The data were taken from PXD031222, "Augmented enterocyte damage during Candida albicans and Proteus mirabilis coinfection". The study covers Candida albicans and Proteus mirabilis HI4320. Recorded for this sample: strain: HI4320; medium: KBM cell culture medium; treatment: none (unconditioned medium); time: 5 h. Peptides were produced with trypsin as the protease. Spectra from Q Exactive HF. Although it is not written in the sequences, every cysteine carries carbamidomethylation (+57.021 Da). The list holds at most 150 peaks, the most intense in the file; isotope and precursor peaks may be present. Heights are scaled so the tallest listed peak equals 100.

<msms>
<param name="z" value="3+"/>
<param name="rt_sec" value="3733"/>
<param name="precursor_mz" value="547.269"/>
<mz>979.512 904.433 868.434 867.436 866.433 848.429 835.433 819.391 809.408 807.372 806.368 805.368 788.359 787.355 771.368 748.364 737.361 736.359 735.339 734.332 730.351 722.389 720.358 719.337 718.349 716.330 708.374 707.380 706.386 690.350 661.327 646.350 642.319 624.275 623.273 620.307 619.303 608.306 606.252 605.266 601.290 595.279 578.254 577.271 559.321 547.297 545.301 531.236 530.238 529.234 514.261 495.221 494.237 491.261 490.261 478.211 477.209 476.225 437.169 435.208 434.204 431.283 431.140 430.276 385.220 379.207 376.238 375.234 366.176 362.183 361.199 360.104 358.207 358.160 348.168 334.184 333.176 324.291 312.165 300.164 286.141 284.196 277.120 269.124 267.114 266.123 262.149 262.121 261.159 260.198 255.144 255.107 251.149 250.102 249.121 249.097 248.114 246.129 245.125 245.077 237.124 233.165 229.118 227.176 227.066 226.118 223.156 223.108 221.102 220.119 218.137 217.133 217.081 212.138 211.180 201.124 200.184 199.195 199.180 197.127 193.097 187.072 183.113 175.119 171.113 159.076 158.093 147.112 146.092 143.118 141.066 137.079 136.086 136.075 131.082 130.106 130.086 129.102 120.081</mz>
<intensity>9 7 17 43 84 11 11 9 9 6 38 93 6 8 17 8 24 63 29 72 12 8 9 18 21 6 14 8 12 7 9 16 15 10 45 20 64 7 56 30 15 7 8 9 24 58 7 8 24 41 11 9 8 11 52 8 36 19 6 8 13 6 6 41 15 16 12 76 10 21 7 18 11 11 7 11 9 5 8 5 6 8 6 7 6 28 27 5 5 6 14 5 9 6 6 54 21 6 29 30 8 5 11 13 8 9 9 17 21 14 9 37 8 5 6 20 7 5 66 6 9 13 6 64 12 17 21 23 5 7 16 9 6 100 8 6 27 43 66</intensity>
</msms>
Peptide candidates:
- QHLDELVADEDLSR - confident
PTMs: none
Molecular formula: C68H110N20O27
Bond coverage: 12 of 13
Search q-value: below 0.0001
Source protein: ATP-dependent protease ATPase subunit HslU (hslU, B4F171)
Taxon: Proteus mirabilis
Observed mass: 1638.785 Da
Explained peaks:
175.119	y1
262.149	y2
375.234	y3
490.261	y4
619.303	y5
734.332	y6
805.368	y7
904.433	y8
266.123	b2
379.207	b3
494.237	b4
623.273	b5
736.359	b6
835.433	b7
158.093	y1-NH3
245.125	y2-NH3
358.207	y3-NH3
237.124	y4-NH3^2
601.290	y5-H2O
716.330	y6-H2O
787.355	y7-H2O
248.114	b2-H2O
249.097	b2-NH3
361.199	b3-H2O
362.183	b3-NH3
476.225	b4-H2O
477.209	b4-NH3
605.266	b5-H2O
606.252	b5-NH3
718.349	b6-H2O
719.337	b6-NH3
595.279	a5
143.118	internal VA-CO
159.076	internal AD-CO
171.113	internal VA
183.113	internal LS-H2O
187.072	internal AD
201.124	internal LS
217.081	internal DE-CO
223.156	internal HL-CO
227.066	internal DE-H2O
229.118	internal LD
245.077	internal DE
251.149	internal HL
284.196	internal LVA
286.141	internal VAD
358.160	internal LDE
360.104	internal DED
366.176	internal HLD
431.140	internal ADED
495.221	internal HLDE
246.129	y2-NH3 M+1
250.102	b2-NH3 M+1
376.238	y3 M+1
478.211	b4-NH3 M+1
491.261	y4 M+1
620.307	y5 M+1
624.275	b5 M+1
735.339	y6 M+1
737.361	b6 M+1
788.359	y7-H2O M+1
806.368	y7 M+1
807.372	y7 M+2
Likely also present: RIDEFSATYSVTPR [z=3] - b3 385.220, b4 514.261, y5 559.321, b5 661.327, b6 748.364